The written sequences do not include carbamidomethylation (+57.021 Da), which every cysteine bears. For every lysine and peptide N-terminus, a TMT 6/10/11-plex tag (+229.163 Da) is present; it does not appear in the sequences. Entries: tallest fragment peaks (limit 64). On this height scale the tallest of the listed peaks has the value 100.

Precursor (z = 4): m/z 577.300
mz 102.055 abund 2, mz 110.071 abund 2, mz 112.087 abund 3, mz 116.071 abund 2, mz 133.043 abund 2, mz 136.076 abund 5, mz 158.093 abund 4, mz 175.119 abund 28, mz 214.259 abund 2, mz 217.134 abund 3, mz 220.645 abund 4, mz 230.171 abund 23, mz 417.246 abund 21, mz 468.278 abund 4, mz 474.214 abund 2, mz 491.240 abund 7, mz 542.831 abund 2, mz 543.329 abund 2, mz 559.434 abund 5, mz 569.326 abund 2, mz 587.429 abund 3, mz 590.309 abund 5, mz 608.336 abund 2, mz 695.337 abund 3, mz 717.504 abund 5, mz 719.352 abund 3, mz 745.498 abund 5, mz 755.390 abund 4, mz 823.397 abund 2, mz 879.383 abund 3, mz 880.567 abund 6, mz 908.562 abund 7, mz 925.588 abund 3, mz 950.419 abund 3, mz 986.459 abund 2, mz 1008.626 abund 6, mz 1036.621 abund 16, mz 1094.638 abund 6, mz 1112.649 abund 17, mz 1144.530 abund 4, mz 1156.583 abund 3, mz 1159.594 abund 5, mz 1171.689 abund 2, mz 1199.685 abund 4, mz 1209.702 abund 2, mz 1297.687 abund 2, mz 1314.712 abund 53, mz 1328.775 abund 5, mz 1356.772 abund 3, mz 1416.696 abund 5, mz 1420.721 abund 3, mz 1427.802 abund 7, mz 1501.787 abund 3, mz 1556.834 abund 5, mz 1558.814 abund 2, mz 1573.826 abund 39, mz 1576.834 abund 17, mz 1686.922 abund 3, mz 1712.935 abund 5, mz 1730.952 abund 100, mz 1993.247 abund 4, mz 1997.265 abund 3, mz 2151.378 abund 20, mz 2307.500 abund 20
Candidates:
- THTGEKPFACEVCGVR - 99%
PTMs: only the fixed ones
Formula: C93[13C]8H162N26[15N]2O29S2
Theoretical neutral mass: 2305.1713 Da
Bond coverage: 11 of 15
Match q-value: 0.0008
Neutral mass: 2305.171 Da
Labelled peaks:
m/z 175.119: y1
m/z 230.171: cleaved tag
m/z 1112.649: b6
m/z 1427.802: b9
m/z 491.240: y4
m/z 1094.638: b6-H2O
m/z 1328.775: a8
m/z 590.309: y5
m/z 158.093: y1-NH3
m/z 755.390: b5
m/z 468.278: b2
m/z 879.383: y7
m/z 1356.772: b8
m/z 719.352: y6
m/z 950.419: y8
m/z 112.087: immonium R-NH3
m/z 102.055: immonium E
m/z 1209.702: b7
m/z 133.043: immonium C(cam)
m/z 608.336: b4-H2O
m/z 569.326: b3
m/z 474.214: y4-NH3
m/z 110.071: immonium H

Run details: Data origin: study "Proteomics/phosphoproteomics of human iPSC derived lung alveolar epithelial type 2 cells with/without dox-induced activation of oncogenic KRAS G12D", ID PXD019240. The sample originates from Homo sapiens. The proteins had been digested by trypsin. Run on Q Exactive HF-X. The software merged each recognised isotope cluster into one peak at charge 1.